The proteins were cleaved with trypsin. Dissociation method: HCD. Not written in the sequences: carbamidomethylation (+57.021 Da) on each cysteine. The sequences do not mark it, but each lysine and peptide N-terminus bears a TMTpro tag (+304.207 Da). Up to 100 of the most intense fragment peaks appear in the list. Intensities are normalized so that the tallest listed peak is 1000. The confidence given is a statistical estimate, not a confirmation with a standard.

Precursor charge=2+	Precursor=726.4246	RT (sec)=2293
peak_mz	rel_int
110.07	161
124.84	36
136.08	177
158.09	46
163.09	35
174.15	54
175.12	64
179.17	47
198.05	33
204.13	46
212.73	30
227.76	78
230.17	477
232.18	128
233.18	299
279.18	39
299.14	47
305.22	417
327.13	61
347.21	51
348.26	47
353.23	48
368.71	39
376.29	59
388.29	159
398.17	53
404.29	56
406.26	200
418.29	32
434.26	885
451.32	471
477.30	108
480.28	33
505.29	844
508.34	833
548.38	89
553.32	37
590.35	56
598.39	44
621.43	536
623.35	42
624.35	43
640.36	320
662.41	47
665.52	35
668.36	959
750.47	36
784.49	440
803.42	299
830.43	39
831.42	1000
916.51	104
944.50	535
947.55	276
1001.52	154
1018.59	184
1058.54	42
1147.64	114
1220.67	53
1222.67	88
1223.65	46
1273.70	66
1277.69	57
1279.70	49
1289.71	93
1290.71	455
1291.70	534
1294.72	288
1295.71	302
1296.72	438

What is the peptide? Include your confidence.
{"EAYYLGK": "firm, 99%"}

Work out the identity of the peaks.
m/z 136.08: Imm-Y
m/z 299.14: int YY-CO
m/z 305.22: intact tag
m/z 327.13: int YY
m/z 398.17: int AYY
m/z 406.26: a1+
m/z 434.26: b1+
m/z 451.32: y1+
m/z 477.30: a2+
m/z 505.29: b2+
m/z 508.34: y2+
m/z 621.43: y3+
m/z 640.36: a3+
m/z 668.36: b3+
m/z 784.49: y4+
m/z 803.42: a4+
m/z 831.42: b4+
m/z 916.51: a5+
m/z 944.50: b5+
m/z 947.55: y5+
m/z 1001.52: b6+
m/z 1018.59: y6+

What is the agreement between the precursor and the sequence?
The calculated m/z comes out at 726.4231, for an error of +2.0 ppm.